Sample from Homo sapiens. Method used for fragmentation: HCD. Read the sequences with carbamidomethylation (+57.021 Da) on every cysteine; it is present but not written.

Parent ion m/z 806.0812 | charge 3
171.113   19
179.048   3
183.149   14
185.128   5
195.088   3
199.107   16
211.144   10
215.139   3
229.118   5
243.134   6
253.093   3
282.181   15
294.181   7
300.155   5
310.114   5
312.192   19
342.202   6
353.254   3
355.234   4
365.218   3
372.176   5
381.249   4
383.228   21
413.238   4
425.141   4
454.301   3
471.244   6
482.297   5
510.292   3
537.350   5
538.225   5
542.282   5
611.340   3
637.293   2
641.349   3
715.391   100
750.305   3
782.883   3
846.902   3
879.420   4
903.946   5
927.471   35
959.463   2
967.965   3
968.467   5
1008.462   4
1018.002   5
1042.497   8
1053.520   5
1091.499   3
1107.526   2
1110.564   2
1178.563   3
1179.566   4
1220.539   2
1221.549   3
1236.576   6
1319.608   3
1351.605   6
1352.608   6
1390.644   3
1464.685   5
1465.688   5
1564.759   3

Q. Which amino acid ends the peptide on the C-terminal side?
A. C, cysteine.

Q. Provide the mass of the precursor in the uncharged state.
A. 2415.222 Da, which is the difference m/z − 1.00728 multiplied by 3.

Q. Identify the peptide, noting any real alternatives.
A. TPLAVELEVLDGHDPDPGRLLC
Estimated probability: 99%
Next best: n/a

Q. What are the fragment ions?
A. 179.05 y_1, 715.39 y_6, 927.47 y_8, 1042.50 y_9, 1179.57 y_10, 1236.58 y_11, 1351.61 y_12, 1464.69 y_13, 846.90 y_15++, 967.97 y_17++, 199.11 b_2, 312.19 b_3, 383.23 b_4, 482.30 b_5, 611.34 b_6, 294.18 b_3-H2O, 365.22 b_4-H2O, 171.11 a_2, 355.23 a_4, 454.30 a_5, 183.15 internal PL-CO, 185.13 internal LA, 195.09 internal GH, 211.14 internal PL, 215.14 internal EL-CO, 229.12 internal VE, 243.13 internal EL, 253.09 internal HD, 282.18 internal PLA, 300.16 internal AVE, 310.11 internal DGH, 342.20 internal VEL, 372.18 internal ELE, 381.25 internal PLAV, 413.24 internal LAVE, 425.14 internal DGHD, 471.24 internal VELE, 510.29 internal PLAVE, 537.35 internal PGRLL, 968.47 y_17++ isotope, 1352.61 y_12 isotope, 1465.69 y_13 isotope

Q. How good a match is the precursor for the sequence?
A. Calculation gives m/z 806.0774, hence an error of +4.7 ppm.

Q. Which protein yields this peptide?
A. Acyl-coenzyme A thioesterase 1 (ACOT1, Q86TX2), residues 100 to 121; the same sequence is also encoded elsewhere (other genes: 1).

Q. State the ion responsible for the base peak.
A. The m/z 715.391 peak is y_6, meaning the last 6 residues (PGRLLC), charge 1+.